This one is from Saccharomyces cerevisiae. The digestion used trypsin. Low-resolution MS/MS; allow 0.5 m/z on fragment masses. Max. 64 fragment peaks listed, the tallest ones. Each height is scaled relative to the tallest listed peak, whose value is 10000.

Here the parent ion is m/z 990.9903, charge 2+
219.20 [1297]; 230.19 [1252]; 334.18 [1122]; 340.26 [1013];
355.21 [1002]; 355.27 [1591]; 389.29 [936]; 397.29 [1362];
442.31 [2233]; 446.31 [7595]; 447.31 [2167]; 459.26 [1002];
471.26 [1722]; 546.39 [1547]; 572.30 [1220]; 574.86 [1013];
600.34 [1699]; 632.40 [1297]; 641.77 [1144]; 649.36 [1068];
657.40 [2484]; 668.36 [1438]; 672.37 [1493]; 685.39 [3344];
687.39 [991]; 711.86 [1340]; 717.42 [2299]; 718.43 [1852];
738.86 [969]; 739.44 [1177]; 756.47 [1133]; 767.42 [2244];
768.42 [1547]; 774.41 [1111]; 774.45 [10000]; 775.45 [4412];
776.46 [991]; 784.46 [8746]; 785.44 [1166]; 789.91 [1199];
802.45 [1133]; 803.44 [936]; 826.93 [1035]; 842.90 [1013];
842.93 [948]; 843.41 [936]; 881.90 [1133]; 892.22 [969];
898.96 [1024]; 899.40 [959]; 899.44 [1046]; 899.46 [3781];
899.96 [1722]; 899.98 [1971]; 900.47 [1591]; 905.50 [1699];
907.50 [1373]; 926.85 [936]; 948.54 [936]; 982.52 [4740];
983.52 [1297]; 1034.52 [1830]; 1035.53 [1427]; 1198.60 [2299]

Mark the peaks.
y8 774.45
b8 784.46
y4 446.31
y8 13C 775.45
b7 685.39
a7 657.40
y7 717.42
b8-NH3 767.42
b5 442.31
y4 13C 447.31
y10 1034.52
y9 905.50
b4 355.27
b7-NH3 668.36
y10 13C 1035.53
b8 13C 785.44
a8 or y8-H2O 756.47
y17^2+ 898.96
y3 389.29

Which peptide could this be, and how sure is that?
1) AIIGSNEVYEMGGDVGTIR (99%)